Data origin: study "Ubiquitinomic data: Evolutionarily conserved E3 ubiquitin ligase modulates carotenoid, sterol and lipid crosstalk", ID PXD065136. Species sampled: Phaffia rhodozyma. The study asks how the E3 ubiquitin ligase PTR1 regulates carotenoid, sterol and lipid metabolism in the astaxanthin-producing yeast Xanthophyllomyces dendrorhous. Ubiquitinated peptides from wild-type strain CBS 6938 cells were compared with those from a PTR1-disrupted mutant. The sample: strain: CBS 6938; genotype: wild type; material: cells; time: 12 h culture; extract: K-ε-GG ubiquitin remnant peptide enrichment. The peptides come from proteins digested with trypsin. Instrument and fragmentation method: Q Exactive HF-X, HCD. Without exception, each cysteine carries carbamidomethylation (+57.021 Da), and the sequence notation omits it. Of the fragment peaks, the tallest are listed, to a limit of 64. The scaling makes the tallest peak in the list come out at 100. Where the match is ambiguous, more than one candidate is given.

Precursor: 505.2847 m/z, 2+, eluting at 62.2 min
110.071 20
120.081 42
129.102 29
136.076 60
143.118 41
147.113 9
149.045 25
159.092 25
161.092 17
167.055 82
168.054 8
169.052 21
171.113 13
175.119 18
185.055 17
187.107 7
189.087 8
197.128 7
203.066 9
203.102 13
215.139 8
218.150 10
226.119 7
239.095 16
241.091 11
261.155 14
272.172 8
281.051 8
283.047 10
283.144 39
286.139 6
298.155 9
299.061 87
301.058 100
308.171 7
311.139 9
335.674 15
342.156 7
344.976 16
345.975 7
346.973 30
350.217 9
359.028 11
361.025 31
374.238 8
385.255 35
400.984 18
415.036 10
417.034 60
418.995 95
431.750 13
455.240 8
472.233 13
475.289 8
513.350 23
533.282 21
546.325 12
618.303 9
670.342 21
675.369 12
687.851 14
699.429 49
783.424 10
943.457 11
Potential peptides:
1. FYWKPLR (high)
Modified residues: none
Molecular formula: C52H72N12O9
Error: +0.3 ppm
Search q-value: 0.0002
Taxon: Phaffia rhodozyma
Neutral mass: 1008.555 Da
Stretches of unproven order: P5-L6
Peak assignments:
m/z 175.119: y1
m/z 385.255: y3
m/z 513.350: y4
m/z 699.429: y5
m/z 350.217: y5^2+
m/z 431.750: y6^2+
m/z 311.139: b2
m/z 283.144: a2
m/z 120.081: imm F
m/z 136.076: imm Y
m/z 159.092: imm W